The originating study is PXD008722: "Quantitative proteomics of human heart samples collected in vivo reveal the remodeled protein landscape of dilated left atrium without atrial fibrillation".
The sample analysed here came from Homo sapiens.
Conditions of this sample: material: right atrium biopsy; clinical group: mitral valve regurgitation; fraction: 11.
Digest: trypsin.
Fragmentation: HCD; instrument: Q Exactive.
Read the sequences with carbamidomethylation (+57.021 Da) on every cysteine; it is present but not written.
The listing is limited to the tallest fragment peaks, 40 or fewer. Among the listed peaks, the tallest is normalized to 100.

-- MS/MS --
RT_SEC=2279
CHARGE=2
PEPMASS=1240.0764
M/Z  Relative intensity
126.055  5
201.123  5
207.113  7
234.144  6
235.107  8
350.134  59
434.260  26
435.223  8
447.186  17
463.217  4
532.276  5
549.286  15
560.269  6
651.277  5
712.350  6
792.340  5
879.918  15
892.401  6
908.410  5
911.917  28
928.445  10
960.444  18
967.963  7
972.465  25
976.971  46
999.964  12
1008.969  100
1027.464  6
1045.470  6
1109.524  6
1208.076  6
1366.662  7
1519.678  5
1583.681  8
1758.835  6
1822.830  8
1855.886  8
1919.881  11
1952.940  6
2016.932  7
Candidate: SFDIPPPPM[+15.9949]DEKHPYYN[+0.9840]SISK (prob. 95%)
PTMs: oxidation on M9 and deamidation on N17; Calculated mass: 2478.1413 Da; Error: -1.2 ppm; Bond coverage: 12 of 20; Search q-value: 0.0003; Neutral mass: 2478.138 Da; Residues whose order the peaks leave open: S1-F2, P7-D10, E11-K12, P14-Y15, S18-I19, S20-K21
Assigned peaks:
| m/z | ion |
|---|---|
| 234.144 | y2 |
| 434.260 | y4 |
| 549.286 | y5 |
| 712.350 | y6 |
| 972.465 | y8 |
| 1109.524 | y9 |
| 1366.662 | y11 |
| 1822.830 | y15 |
| 911.917 | y15++ |
| 1919.881 | y16 |
| 960.444 | y16++ |
| 2016.932 | y17 |
| 1008.969 | y17++ |
| 235.107 | b2 |
| 350.134 | b3 |
| 463.217 | b4 |
| 560.269 | b5 |
| 1758.835 | y15-CH4SO |
| 879.918 | y15-CH4SO++ |
| 1855.886 | y16-CH4SO |
| 928.445 | y16-CH4SO++ |
| 1952.940 | y17-CH4SO |
| 976.971 | y17-CH4SO++ |
| 999.964 | y17-H2O++ |
| 207.113 | a2 |
| 435.223 | a4 |
| 532.276 | a5 |
| 1208.076 | prec-CH4SO++ |
| 201.123 | internal-SI |
| 651.277 | internal-PPPPM[+15.9949]D |